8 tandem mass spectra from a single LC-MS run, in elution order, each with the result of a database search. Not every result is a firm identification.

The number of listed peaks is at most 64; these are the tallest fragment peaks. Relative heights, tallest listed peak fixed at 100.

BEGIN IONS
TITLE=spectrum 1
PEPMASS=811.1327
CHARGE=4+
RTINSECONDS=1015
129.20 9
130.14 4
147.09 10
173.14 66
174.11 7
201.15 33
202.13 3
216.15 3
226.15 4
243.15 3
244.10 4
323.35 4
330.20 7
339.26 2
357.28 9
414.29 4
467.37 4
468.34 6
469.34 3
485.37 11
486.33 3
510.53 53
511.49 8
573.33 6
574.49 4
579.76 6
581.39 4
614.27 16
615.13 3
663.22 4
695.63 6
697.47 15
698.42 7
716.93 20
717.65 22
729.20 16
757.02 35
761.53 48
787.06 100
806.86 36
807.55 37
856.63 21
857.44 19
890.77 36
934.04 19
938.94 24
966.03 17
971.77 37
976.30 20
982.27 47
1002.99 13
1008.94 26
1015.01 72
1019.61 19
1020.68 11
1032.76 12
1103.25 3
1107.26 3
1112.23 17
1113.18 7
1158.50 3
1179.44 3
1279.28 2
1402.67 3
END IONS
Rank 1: SLENETLNKEEDCHS[Phospho]PTSKPPKPDQPLK
Conf.: 90%
Other possibilities: SLENETLNKEEDCHSPTS[Phospho]KPPKPDQPLK, 5%
The site of the modification is ambiguous.
Elemental formula: C134H218N37O52PS
Precursor mass error: +0.2 ppm
Taxon: Mus musculus
Interpreted peaks (first sequence): 129.20 y1-H2O, 147.09 y1, 173.14 a2, 201.15 b2, 330.20 b3, 339.26 y3-H2O, 357.28 y3, 467.37 y4-H2O, 468.34 y4-NH3, 485.37 y4, 486.33 y4 M+1, 510.53 y9++, 573.33 b5, 614.27 y16+++, 695.63 y18+++, 697.47 y6, 698.42 y6 M+1, 716.93 y13++, 787.06 prec-H3PO4++++, 806.86 prec-H2O++++, 856.63 b15-H3PO4++, 890.77 y23+++, 938.94 y25-H3PO4+++, 971.77 y25+++, 1019.61 y9, 1020.68 y9 M+1, 1032.76 b27+++, 1107.26 y19++, 1112.23 b19++, 1158.50 b10, 1179.44 y21-H3PO4++, 1402.67 b12

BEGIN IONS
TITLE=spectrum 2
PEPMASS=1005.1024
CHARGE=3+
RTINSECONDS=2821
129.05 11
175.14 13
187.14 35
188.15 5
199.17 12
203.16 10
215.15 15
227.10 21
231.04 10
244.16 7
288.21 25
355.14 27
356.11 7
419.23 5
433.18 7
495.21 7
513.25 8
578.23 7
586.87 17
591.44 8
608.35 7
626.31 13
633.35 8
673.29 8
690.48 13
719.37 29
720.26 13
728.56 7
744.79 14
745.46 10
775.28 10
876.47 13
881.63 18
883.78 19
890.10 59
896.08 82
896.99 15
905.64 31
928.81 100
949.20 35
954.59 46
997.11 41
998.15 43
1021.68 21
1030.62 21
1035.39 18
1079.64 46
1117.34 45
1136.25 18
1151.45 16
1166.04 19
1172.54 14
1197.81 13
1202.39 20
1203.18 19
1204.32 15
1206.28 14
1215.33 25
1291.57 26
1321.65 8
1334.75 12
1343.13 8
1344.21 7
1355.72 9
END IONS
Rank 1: TEPEQGTLYSPEQTS[Phospho]LHESEGSLGNSR
Conf.: 65%
Other possibilities: TEPEQGTLYSPEQT[Phospho]SLHESEGSLGNSR, 30%
The site of the modification is ambiguous.
Taxon: Mus musculus
Interpreted peaks (first sequence): 175.14 y1, 203.16 a2, 231.04 b2, 244.16 y2-H2O, 433.18 y4, 586.87 y11++, 633.35 y6, 673.29 y7-NH3, 690.48 y7, 728.56 y14-H3PO4++, 896.08 y24+++ or y25-H3PO4+++, 905.64 y17-H3PO4++ or y16++, 928.81 y25+++, 949.20 y18-H3PO4++, 954.59 y17++, 998.15 y18++, 1030.62 y19-H3PO4++, 1035.39 y10, 1079.64 y19++, 1136.25 y20++, 1166.04 y22-H3PO4++, 1172.54 y11, 1206.28 y22-H2O++, 1215.33 y22++, 1334.75 y24-H2O++, 1343.13 y25-H3PO4++

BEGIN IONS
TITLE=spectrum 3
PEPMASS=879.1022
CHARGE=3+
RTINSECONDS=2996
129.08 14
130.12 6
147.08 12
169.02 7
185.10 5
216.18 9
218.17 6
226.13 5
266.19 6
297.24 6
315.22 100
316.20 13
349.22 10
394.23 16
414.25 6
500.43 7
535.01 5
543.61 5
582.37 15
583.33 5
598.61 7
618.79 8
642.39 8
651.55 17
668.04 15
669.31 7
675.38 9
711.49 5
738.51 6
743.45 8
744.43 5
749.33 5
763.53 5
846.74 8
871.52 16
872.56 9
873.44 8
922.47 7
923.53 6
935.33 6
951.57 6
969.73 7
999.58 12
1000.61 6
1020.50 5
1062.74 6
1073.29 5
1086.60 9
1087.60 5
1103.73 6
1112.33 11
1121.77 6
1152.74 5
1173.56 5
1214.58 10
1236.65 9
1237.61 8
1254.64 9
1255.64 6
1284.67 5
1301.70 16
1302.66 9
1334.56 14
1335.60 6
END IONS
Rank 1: KPPAPPSPVQSQSPSTNWS[Phospho]PAVPAK
Conf.: 95%
Elemental formula: C115H180N31O38P
Precursor mass error: +0.2 ppm
Taxon: Mus musculus
Interpreted peaks: 129.08 y1-H2O, 147.08 y1, 218.17 y2, 226.13 b2, 297.24 y3-H2O, 315.22 y3, 394.23 b4, 414.25 y4, 500.43 b10++, 582.37 y6, 583.33 y6 M+1, 618.79 y12-H3PO4++, 642.39 b13-H2O++, 651.55 b13++, 668.04 y12++, 675.38 b7, 711.49 y13++, 743.45 b15++, 749.33 y7, 871.52 b9, 872.56 b9 M+1, 951.57 y9-H3PO4, 999.58 b10, 1000.61 b10 M+1, 1062.74 b21-H3PO4++, 1086.60 b11, 1087.60 b11 M+1, 1112.33 b22-H3PO4++, 1121.77 y21++, 1214.58 b12, 1237.61 y11, 1284.67 b13-NH3, 1301.70 b13, 1302.66 b13 M+1, 1334.56 y12, 1335.60 y12 M+1

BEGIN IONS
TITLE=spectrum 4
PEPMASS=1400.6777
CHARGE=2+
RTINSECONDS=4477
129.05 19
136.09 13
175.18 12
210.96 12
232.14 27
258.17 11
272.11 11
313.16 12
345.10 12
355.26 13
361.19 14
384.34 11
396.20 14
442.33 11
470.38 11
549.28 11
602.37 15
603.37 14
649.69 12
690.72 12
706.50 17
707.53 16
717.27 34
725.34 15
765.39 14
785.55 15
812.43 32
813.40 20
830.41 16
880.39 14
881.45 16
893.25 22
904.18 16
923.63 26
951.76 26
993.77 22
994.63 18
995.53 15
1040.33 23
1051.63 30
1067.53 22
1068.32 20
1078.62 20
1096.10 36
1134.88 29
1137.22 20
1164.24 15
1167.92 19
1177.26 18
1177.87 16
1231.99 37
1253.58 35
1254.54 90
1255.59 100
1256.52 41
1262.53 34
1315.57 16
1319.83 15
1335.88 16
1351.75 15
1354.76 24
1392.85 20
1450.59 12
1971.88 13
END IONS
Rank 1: TSSISGPLSPAYTGQVPYNYN[Deamidated]QLEGR
Conf.: 65%
Other possibilities: TSSISGPLSPAYTGQVPYNYNQ[Deamidated]LEGR, 25%
The site of the modification is ambiguous.
Taxon: Mus musculus
Interpreted peaks (first sequence): 136.09 immonium Y, 175.18 y1, 232.14 y2, 258.17 b3-H2O, 361.19 y3 or a4, 602.37 y5, 717.27 y6, 725.34 b8-H2O, 812.43 b9-H2O, 813.40 b9-H2O M+1, 830.41 b9, 880.39 y7, 1134.88 y20++, 1254.54 y10, 1262.53 b13, 1319.83 b14

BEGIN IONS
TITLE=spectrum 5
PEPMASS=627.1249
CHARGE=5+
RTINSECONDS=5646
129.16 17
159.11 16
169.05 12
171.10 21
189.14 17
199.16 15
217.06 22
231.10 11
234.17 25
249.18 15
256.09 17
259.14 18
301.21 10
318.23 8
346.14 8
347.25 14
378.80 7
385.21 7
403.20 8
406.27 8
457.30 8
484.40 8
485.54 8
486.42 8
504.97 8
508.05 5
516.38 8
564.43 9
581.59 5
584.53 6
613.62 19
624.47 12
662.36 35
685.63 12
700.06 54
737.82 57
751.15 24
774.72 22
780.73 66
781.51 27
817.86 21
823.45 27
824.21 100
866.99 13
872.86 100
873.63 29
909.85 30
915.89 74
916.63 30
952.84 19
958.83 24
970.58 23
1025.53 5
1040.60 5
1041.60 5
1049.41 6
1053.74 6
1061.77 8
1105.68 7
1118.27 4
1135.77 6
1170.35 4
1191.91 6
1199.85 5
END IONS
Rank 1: IGSEEFEELLLLMDRNRDPFIHEISK as its M+1 isotope
Conf.: 98%
Elemental formula: C139H220N36O44S
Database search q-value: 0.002
Taxon: Mus musculus
Interpreted peaks: 129.16 y1-H2O, 171.10 b2, 217.06 y2-NH3, 234.17 y2, 347.25 y3, 516.38 b5, 624.47 y15+++, 662.36 y16+++, 700.06 y17+++, 737.82 y18+++, 780.73 y19+++, 823.45 y20+++, 872.86 y21+++, 915.89 y22+++, 958.83 y23+++, 970.58 y8, 1105.68 y18++, 1170.35 y19++

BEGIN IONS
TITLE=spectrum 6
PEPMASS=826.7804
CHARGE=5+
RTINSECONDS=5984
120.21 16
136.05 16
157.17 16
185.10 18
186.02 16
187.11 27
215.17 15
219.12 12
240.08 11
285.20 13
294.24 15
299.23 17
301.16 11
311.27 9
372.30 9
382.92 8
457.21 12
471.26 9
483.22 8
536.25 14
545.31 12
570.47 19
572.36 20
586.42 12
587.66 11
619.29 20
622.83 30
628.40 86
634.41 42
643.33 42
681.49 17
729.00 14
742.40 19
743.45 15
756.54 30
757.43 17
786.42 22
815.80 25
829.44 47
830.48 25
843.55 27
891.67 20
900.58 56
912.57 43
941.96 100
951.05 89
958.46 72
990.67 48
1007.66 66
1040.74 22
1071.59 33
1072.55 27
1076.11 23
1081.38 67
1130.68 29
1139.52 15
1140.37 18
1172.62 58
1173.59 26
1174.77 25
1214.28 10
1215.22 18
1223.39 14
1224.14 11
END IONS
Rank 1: DQGSRHDSEQDNSDNNTIFVQGLGENVTIESVADYFK as its M+1 isotope
Conf.: 90%
Elemental formula: C173H262N50O68
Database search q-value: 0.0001
Interpreted peaks: 120.21 immonium F, 136.05 immonium Y, 294.24 y2, 301.16 b3, 457.21 y3, 536.25 y9++, 572.36 y4, 628.40 b11++, 643.33 y5, 729.00 b13++, 742.40 y6, 786.42 b14++ or y14++, 829.44 y7, 830.48 y7 M+1, 843.55 b15++, 900.58 b16++, 951.05 b17++, 958.46 y8, 1007.66 b18++, 1071.59 y9, 1072.55 y9 M+1, 1081.38 b19++, 1130.68 b20++, 1140.37 b10, 1172.62 y10, 1173.59 y10 M+1

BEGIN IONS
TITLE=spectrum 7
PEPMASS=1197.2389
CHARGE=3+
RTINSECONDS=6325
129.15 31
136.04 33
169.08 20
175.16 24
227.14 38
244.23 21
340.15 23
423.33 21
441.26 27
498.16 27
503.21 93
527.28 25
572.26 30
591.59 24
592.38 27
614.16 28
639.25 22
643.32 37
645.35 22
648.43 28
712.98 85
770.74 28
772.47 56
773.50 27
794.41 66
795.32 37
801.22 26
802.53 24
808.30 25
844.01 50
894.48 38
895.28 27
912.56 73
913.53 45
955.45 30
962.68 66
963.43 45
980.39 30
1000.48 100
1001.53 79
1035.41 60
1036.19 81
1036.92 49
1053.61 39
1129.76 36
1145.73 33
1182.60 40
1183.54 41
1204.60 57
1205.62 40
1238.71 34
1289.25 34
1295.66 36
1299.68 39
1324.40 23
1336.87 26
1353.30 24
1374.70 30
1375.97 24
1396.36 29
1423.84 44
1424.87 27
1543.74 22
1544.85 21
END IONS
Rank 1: SRGSDPPAADVEIEYVTEEPEIYEPNFIFFK as its M+1 isotope
Conf.: 85%
Elemental formula: C165H238N36O54
Taxon: Mus musculus
Interpreted peaks: 129.15 y1-H2O, 136.04 immonium Y, 244.23 b2, 423.33 y3-H2O, 441.26 y3, 503.21 b5, 527.28 b11++, 572.26 a6, 648.43 b13++, 712.98 b14++, 772.47 y12++, 794.41 b15++, 844.01 b16++, 894.48 b17++ or y7-H2O, 912.56 y7, 913.53 y7 M+1, 1053.61 b11, 1182.60 b12, 1204.60 y9, 1205.62 y9 M+1, 1295.66 b13, 1375.97 y22++, 1543.74 y12, 1544.85 y12 M+1

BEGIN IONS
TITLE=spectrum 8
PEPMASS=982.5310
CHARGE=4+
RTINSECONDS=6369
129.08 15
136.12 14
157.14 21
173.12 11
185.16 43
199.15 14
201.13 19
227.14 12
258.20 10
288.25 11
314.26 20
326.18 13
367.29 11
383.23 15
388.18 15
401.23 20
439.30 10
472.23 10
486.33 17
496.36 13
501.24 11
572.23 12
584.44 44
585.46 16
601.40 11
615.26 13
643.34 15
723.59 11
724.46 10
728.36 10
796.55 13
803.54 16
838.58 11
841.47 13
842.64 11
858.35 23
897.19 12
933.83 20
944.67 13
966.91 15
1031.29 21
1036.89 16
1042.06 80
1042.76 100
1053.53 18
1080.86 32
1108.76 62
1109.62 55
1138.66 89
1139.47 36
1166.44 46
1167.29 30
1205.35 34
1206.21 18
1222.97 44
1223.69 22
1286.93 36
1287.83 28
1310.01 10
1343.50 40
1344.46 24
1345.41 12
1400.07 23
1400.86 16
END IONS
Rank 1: LAESLSSDPEVLLQIDGVTEDKLEKYGAEVIPVLQK as its M+1 isotope
Conf.: 98%
Elemental formula: C175H289N41O60
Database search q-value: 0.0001
Taxon: Mus musculus
Interpreted peaks: 129.08 y1-H2O, 136.12 immonium Y, 157.14 a2, 185.16 b2, 258.20 y2-NH3, 314.26 b3, 383.23 b4-H2O, 388.18 y3, 401.23 b4, 486.33 a5, 496.36 b5-H2O, 584.44 y5, 585.46 y5 M+1, 601.40 b6, 796.55 y7, 803.54 b8, 858.35 y23+++ or y15++, 933.83 y25+++ or b18++, 966.91 y26+++, 1042.06 y28+++, 1053.53 y10, 1108.76 y20++, 1138.66 y31+++, 1166.44 y21++, 1205.35 y33+++, 1222.97 y22++, 1223.69 b12-H2O, 1286.93 y23++, 1343.50 y24++, 1400.07 y25++

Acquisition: The biological material was derived from Mus musculus. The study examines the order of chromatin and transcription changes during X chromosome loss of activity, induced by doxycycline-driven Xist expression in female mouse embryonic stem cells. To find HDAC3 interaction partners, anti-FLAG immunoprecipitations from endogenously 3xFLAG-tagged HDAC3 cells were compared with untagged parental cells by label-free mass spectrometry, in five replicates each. Nuclear extracts, anti-FLAG M2 magnetic bead IP, on-bead trypsin/LysC digestion, C18 StageTip desalting; nano-LC on 50 cm C18 column, 100 min gradient, Orbitrap Fusion with HCD fragmentation and ion trap MS2; label-free quantification. Sample conditions: strain: TX1072 female embryonic stem cell line or derived clone; material: embryonic stem cell nuclear extract; extract: anti-FLAG immunoprecipitation, on-bead digest. Protease for the digest: trypsin. Spectra were acquired by HCD fragmentation; the instrument was Orbitrap Fusion. Fragments were measured at unit resolution, so match them within 0.5 m/z.